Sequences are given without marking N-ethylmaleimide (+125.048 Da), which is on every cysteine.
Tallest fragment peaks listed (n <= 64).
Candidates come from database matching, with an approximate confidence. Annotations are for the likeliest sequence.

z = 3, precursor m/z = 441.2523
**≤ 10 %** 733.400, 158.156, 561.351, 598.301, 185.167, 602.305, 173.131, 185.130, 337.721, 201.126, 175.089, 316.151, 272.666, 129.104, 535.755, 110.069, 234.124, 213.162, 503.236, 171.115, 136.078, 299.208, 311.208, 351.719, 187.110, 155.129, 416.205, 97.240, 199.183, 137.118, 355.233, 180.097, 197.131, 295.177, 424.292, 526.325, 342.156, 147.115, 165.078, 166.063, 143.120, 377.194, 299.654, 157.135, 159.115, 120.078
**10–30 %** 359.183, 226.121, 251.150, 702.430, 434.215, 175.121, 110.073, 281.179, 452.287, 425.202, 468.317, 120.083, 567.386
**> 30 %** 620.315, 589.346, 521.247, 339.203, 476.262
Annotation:
110.07	imm H
159.12	VS-CO internal
175.12	y1
185.17	IV-CO internal
187.11	VS internal
213.16	IV internal
226.12	PQ internal
251.15	b2
295.18	b5^2+
339.20	PQI internal
351.72	b6^2+
355.23	QII internal
359.18	y2-H2O
377.19	y2
416.21	y3-H2O
434.22	y3
452.29	PQII internal
476.26	b4
503.24	y4-H2O
521.25	y4
561.35	a5
589.35	b5
602.31	y5-H2O
620.32	y5
702.43	b6
733.40	y6
Putative IDs:
1. LHPQIIVSGW[Oxidation]R, probability 90%
Calculated monoisotopic mass: 1320.7303 Da
Precursor mass error: +3.6 ppm
Bond coverage: 8 of 10
From protein: T-complex protein 1 subunit beta (CCT2, Q9W392)
Neutral mass: 1320.735 Da
Residues the ladder does not order: L1-H2, P3-Q4

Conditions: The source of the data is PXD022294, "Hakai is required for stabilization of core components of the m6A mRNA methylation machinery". The origin of the sample is Drosophila melanogaster. Conditions of this sample: strain: S2R+; material: cells; silac mix: Hakai knockdown (heavy) vs lacZ control knockdown (light), forward. Enzymatic digestion was performed using trypsin. Acquisition details: instrument Q Exactive Plus, fragmentation HCD.